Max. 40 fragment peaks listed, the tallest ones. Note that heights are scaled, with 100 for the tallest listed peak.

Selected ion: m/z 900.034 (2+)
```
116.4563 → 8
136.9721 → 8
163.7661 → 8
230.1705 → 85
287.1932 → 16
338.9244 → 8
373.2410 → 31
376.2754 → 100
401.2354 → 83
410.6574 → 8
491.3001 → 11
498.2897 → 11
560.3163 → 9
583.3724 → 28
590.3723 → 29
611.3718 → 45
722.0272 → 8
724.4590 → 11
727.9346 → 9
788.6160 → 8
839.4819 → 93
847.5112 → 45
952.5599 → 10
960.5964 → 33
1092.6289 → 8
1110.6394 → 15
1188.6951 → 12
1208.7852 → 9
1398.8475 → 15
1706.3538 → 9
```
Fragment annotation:
230.17	whole tag
287.19	b1
373.24	a2
376.28	y1
401.24	b2
491.30	y2
498.29	b3
590.37	y3
611.37	b4
724.46	b5
839.48	b6
847.51	y6
952.56	b7
960.60	y7
1092.63	b9-H2O
1110.64	b9
1188.70	y9
1398.85	y11
Best match: [+229.1629]-GNPLLDISAVVDK[+229.1629] (99%)
Mods: a TMT 6/10/11-plex tag on the N-terminus and a TMT 6/10/11-plex tag on K13
Calculated mass: 1798.0606 Da
Explained intensity: 85%
Backbone bonds with an ion: 11 of 12
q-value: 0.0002

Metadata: Source species: Homo sapiens. Digestion: trypsin.